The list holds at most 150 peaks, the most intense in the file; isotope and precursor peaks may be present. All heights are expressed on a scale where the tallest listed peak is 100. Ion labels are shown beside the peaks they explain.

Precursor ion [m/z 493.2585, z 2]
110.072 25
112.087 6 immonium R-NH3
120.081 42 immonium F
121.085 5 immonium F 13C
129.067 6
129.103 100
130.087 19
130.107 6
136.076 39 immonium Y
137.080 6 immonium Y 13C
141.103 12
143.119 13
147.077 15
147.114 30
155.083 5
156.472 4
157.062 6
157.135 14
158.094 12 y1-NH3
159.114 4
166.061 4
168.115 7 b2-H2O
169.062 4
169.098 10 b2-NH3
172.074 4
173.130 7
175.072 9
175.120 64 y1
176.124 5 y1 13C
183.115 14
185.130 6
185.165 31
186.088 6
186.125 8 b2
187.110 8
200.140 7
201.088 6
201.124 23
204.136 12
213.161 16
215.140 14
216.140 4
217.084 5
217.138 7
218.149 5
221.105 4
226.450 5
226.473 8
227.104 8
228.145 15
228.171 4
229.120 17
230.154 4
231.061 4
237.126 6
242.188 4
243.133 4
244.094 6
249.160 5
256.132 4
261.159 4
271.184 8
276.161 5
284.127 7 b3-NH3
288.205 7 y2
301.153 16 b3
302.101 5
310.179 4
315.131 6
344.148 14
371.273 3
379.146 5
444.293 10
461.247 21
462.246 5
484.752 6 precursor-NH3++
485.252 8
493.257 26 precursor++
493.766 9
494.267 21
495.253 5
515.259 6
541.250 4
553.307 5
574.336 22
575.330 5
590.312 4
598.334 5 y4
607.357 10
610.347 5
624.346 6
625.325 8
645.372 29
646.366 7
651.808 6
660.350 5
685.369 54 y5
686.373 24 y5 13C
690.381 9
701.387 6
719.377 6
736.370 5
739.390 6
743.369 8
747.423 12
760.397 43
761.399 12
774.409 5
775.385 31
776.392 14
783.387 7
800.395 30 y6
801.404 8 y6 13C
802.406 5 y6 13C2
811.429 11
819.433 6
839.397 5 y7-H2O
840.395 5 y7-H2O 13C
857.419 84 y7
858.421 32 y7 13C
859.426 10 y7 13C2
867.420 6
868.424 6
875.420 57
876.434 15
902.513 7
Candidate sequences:
  KGN[Deamidated]SYFIR 50%
  KGN[Deamidated]SYFLR 50%
The I/L forms fit the peaks equally well.
Precursor neutral mass: 984.502 Da

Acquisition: The enzyme used for digestion was trypsin. Precursor fragmentation: HCD.